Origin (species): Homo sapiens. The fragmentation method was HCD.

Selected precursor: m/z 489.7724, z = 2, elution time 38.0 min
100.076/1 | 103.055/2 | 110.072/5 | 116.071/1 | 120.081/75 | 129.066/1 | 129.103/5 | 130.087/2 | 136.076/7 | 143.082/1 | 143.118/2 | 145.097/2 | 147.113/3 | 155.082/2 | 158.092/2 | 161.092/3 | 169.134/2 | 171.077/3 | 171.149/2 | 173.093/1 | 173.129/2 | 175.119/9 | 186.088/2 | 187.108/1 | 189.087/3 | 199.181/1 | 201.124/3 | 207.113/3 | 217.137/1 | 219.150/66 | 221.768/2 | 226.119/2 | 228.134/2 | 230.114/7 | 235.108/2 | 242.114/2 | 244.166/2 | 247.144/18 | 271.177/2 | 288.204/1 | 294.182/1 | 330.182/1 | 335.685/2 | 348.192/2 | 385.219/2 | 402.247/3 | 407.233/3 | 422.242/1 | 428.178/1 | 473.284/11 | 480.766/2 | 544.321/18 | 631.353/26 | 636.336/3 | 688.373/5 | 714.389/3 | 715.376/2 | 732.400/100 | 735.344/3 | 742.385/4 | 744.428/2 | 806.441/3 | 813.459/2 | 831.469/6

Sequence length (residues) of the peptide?
9 residues in total.

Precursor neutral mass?
977.530 Da [(m/z − 1.00728) × 2].

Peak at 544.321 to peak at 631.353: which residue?
Delta = 87.032; match: serine (S) (residue mass 87.032).

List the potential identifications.
FVTSAANLR
Probability: 0.99

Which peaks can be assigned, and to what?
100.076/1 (?) | 103.055/2 (?) | 110.072/5 (?) | 116.071/1 (?) | 120.081/75 (imm. F) | 129.066/1 (?) | 129.103/5 (?) | 130.087/2 (?) | 136.076/7 (?) | 143.082/1 (int AA) | 143.118/2 (?) | 145.097/2 (?) | 147.113/3 (?) | 155.082/2 (?) | 158.092/2 (y1-NH3) | 161.092/3 (int TS-CO) | 169.134/2 (?) | 171.077/3 (int TS-H2O) | 171.149/2 (?) | 173.093/1 (?) | 173.129/2 (int VT-CO) | 175.119/9 (y1) | 186.088/2 (int AN) | 187.108/1 (?) | 189.087/3 (int TS) | 199.181/1 (?) | 201.124/3 (int VT) | 207.113/3 (?) | 217.137/1 (?) | 219.150/66 (a2) | 221.768/2 (?) | 226.119/2 (?) | 228.134/2 (int NL) | 230.114/7 (int SAA) | 235.108/2 (?) | 242.114/2 (?) | 244.166/2 (?) | 247.144/18 (b2) | 271.177/2 (y2-NH3) | 288.204/1 (y2) | 294.182/1 (?) | 330.182/1 (b3-H2O) | 335.685/2 (?) | 348.192/2 (b3) | 385.219/2 (y3-NH3) | 402.247/3 (y3) | 407.233/3 (y8-H2O++) | 422.242/1 (?) | 428.178/1 (?) | 473.284/11 (y4) | 480.766/2 (precursor-H2O++) | 544.321/18 (y5) | 631.353/26 (y6) | 636.336/3 (?) | 688.373/5 (?) | 714.389/3 (y7-H2O) | 715.376/2 (y7-NH3) | 732.400/100 (y7) | 735.344/3 (?) | 742.385/4 (?) | 744.428/2 (?) | 806.441/3 (?) | 813.459/2 (y8-H2O) | 831.469/6 (y8)

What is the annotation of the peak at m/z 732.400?
m/z 732.400 is y7: the last 7 residues (TSAANLR), charge 1+.

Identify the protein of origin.
SUMO-activating enzyme subunit 2 (UBA2, Q9UBT2), residues 354 to 362.

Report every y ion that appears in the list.
y1, y2, y3, y4, y5, y6, y7 and y8.